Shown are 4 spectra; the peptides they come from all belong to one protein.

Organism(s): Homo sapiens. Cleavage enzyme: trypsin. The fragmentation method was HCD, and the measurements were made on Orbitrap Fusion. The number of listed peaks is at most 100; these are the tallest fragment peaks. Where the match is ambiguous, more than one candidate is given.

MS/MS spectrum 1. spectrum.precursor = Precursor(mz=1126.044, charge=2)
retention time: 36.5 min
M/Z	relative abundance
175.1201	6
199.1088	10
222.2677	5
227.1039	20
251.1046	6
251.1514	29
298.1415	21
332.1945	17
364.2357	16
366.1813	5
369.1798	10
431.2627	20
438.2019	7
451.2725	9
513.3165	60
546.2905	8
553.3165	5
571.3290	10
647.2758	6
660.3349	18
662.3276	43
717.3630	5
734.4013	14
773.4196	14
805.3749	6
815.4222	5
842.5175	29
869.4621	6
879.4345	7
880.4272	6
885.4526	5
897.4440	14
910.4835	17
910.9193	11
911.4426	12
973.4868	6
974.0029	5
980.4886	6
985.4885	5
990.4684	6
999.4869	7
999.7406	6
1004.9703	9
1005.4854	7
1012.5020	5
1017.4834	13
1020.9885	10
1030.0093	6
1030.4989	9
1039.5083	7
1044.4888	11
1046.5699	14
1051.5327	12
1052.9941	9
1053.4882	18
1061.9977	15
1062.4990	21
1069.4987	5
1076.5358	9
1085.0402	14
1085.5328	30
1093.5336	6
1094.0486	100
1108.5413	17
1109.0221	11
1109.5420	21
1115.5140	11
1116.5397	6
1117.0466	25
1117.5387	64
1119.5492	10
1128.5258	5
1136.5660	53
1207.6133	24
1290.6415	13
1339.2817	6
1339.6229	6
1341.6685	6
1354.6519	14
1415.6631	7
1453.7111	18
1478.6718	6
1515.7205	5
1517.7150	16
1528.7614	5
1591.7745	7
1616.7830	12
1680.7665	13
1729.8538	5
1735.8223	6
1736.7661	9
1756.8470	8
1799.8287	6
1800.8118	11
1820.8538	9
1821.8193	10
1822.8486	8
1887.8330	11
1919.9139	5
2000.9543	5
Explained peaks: {"332.1945": "y3+ +NAK", "431.2627": "y4+ +V", "546.2905": "y5+ +D", "660.3349": "y6+ +N", "773.4196": "y7+ +L", "910.4835": "y8+ +H", "1039.5083": "y9+ +E", "1136.5660": "y10+ +P", "1207.6133": "y11+ +A", "1354.6519": "y12+ +M(+15.99)", "1517.7150": "y13+ +Y", "1680.7665": "y14+ +Y", "1004.9703": "y18++", "1061.9977": "y19++ +N", "571.3290": "b6+", "734.4013": "b7+ +Y", "897.4440": "b8+ +Y", "1044.4888": "b9+ +M(+15.99)", "1115.5140": "b10+ +A", "1478.6718": "b13+ +PEH", "1591.7745": "b14+ +L", "1820.8538": "b16+ +ND", "910.9193": "b16++", "1919.9139": "b17+ +V", "1017.4834": "b18++ +N", "1052.9941": "b19++ +A", "1119.5492": "y10-NH3+", "1290.6415": "y12-CH4SO+", "1453.7111": "y13-CH4SO+", "1616.7830": "y14-CH4SO+", "1729.8538": "y15-CH4SO+", "1030.0093": "y19-CH4SO++", "1053.4882": "y19-NH3++", "553.3165": "b6-H2O+", "717.3630": "b7-NH3+", "879.4345": "b8-H2O+", "880.4272": "b8-NH3+", "980.4886": "b9-CH4SO+", "1051.5327": "b10-CH4SO+", "1756.8470": "b16-CH4SO+", "869.4621": "a8+", "1094.0486": "precursor-CH4SO++", "1117.0466": "precursor-H2O++", "1117.5387": "precursor-NH3++", "298.1415": "internal-APE", "1062.4990": "y19++ isotope"}
Assignment: KNGGTLYYM(+15.99)APEHLNDVNAK [very high, 99%]

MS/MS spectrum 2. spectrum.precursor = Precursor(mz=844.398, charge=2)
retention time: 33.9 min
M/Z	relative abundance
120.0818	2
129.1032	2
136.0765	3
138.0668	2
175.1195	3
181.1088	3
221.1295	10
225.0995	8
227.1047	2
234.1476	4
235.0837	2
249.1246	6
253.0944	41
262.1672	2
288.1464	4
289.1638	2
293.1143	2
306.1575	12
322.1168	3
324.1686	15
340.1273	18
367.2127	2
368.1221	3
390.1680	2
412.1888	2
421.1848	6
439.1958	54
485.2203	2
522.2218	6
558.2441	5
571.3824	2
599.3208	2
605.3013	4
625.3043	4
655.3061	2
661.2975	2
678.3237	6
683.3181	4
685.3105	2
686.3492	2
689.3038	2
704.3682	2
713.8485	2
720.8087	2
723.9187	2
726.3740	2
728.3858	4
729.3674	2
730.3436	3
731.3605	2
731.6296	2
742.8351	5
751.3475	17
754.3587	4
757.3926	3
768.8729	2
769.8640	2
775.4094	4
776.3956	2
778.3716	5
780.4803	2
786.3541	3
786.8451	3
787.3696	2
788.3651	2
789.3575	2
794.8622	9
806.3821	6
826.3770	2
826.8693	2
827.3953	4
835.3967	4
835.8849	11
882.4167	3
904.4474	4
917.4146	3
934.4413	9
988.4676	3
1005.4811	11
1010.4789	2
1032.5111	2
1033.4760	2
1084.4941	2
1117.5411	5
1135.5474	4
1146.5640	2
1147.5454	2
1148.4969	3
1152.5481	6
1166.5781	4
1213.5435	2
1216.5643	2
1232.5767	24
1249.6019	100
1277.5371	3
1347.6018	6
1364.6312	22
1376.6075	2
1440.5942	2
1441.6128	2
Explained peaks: {"522.2218": "y4+", "678.3237": "y5+ +R", "806.3821": "y6+ +Q", "934.4413": "y7+ +Q", "1005.4811": "y8+ +A", "1152.5481": "y9+ +F", "1249.6019": "y10+ +P", "625.3043": "y10++", "1364.6312": "y11+ +D", "751.3475": "y12++ +H", "794.8622": "y13++ +S", "324.1686": "b3+ +VSH", "439.1958": "b4+ +D", "683.3181": "b6+ +PF", "754.3587": "b7+ +A", "882.4167": "b8+ +Q", "1010.4789": "b9+ +Q", "1166.5781": "b10+ +R", "713.8485": "b12++ +PY", "778.3716": "b13++ +E", "661.2975": "y5-NH3+", "788.3651": "y6-H2O+", "789.3575": "y6-NH3+", "917.4146": "y7-NH3+", "1232.5767": "y10-NH3+", "1347.6018": "y11-NH3+", "742.8351": "y12-NH3++", "786.3541": "y13-NH3++", "306.1575": "b3-H2O+", "421.1848": "b4-H2O+", "769.8640": "b13-NH3++", "835.3967": "precursor-H2O++", "835.8849": "precursor-NH3++", "225.0995": "internal-SH", "253.0944": "internal-HD", "293.1143": "internal-YE", "322.1168": "internal-SHD-H2O", "340.1273": "internal-SHD", "390.1680": "internal-PYE", "728.3858": "internal-PFAQQR", "120.0818": "imm F", "136.0765": "imm Y"}
Assignment: VSHDPFAQQRPYEN [very high, 99%]

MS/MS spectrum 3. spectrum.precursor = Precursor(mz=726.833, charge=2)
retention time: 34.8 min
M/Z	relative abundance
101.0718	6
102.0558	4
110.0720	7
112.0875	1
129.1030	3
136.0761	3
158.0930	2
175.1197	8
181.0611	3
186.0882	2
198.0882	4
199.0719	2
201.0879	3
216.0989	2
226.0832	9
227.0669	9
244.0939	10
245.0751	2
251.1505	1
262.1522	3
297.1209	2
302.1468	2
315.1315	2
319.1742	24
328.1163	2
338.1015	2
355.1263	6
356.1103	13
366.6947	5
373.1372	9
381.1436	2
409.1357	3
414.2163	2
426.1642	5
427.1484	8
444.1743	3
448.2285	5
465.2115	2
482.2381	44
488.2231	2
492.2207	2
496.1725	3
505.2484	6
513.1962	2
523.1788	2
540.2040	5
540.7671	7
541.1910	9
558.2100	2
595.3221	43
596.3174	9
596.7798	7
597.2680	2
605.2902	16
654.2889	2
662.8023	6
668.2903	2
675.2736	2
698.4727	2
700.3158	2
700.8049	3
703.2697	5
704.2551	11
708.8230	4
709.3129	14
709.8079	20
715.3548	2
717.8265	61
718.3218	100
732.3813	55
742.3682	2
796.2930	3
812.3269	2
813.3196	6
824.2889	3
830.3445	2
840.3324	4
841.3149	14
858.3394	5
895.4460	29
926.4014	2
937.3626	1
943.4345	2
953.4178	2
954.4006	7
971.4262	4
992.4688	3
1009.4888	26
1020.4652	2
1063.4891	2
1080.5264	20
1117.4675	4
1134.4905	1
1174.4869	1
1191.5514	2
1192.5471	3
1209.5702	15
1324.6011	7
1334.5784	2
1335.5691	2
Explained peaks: {"175.1197": "y1+ +R", "262.1522": "y2+ +S", "319.1742": "y3+ +G", "482.2381": "y4+ +Y", "595.3221": "y5+ +L", "732.3813": "y6+ +H", "366.6947": "y6++", "895.4460": "y7+ +Y", "448.2285": "y7++", "1009.4888": "y8+ +N", "505.2484": "y8++", "1080.5264": "y9+ +A", "540.7671": "y9++", "1209.5702": "y10+ +E", "605.2902": "y10++", "1324.6011": "y11+ +D", "662.8023": "y11++", "244.0939": "b2+ +QD", "373.1372": "b3+ +E", "444.1743": "b4+ +A", "858.3394": "b7+ +NYH", "971.4262": "b8+ +L", "1134.4905": "b9+ +Y", "158.0930": "y1-NH3+", "302.1468": "y3-NH3+", "465.2115": "y4-NH3+", "715.3548": "y6-NH3+", "992.4688": "y8-NH3+", "1191.5514": "y10-H2O+", "1192.5471": "y10-NH3+", "596.7798": "y10-NH3++", "654.2889": "y11-NH3++", "226.0832": "b2-H2O+", "227.0669": "b2-NH3+", "355.1263": "b3-H2O+", "356.1103": "b3-NH3+", "426.1642": "b4-H2O+", "427.1484": "b4-NH3+", "540.2040": "b5-H2O+", "541.1910": "b5-NH3+", "703.2697": "b6-H2O+", "704.2551": "b6-NH3+", "840.3324": "b7-H2O+", "841.3149": "b7-NH3+", "953.4178": "b8-H2O+", "954.4006": "b8-NH3+", "1117.4675": "b9-NH3+", "1174.4869": "b10-NH3+", "101.0718": "a1+", "216.0989": "a2+", "830.3445": "a7+", "943.4345": "a8+", "717.8265": "precursor-H2O++", "718.3218": "precursor-NH3++", "186.0882": "internal-AN", "201.0879": "internal-EA", "251.1505": "internal-HL", "297.1209": "internal-EAN-H2O", "315.1315": "internal-EAN", "414.2163": "internal-YHL", "102.0558": "imm E", "110.0720": "imm H", "112.0875": "imm R-NH3", "136.0761": "imm Y"}
Assignment: QDEANYHLYGSR [very high, 99%]

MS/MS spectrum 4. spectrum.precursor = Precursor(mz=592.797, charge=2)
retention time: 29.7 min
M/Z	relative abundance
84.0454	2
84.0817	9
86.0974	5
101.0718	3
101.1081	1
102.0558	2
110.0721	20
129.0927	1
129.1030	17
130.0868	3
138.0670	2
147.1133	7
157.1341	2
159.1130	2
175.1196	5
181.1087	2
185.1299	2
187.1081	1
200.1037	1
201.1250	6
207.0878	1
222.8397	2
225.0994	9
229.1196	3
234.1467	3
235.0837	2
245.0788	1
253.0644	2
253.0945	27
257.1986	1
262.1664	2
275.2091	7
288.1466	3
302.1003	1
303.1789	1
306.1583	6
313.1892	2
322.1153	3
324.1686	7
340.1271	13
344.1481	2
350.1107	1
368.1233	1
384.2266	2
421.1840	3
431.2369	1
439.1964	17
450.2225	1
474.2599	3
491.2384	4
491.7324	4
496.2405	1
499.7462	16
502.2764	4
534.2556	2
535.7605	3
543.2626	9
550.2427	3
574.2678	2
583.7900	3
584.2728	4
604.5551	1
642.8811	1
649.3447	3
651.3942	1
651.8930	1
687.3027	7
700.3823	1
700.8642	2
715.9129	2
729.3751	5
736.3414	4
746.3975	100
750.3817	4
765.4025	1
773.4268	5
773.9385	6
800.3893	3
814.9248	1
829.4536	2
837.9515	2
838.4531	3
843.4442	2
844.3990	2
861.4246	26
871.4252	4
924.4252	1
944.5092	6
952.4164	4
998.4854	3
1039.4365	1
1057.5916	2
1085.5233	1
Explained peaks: {"175.1196": "y1+ +R", "303.1789": "y2+ +Q", "431.2369": "y3+ +Q", "502.2764": "y4+ +A", "649.3447": "y5+ +F", "746.3975": "y6+ +P", "861.4246": "y7+ +D", "998.4854": "y8+ +H", "499.7462": "y8++", "1085.5233": "y9+ +S", "543.2626": "y9++", "187.1081": "b2+ +VS", "324.1686": "b3+ +H", "439.1964": "b4+ +D", "729.3751": "y6-NH3+", "844.3990": "y7-NH3+", "534.2556": "y9-H2O++", "306.1583": "b3-H2O+", "421.1840": "b4-H2O+", "736.3414": "b7-H2O+", "159.1130": "a2+", "583.7900": "precursor-H2O++", "200.1037": "internal-AQ", "207.0878": "internal-SH-H2O", "225.0994": "internal-SH", "253.0945": "internal-HD", "322.1153": "internal-SHD-H2O", "340.1271": "internal-SHD", "84.0454": "imm Q-NH3", "101.0718": "imm Q", "110.0721": "imm H"}
Assignment: VSHDPFAQQR [very high, 99%]

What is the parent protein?
Receptor-interacting serine/threonine-protein kinase 1 (RIPK1, Q13546).

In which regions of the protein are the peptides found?
KNGGTLYYMAPEHLNDVNAK (185-204), QDEANYHLYGSR (379-390), VSHDPFAQQR (415-424), VSHDPFAQQRPYEN (415-428).

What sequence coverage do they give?
Coverage = 46/671 residues = 7%.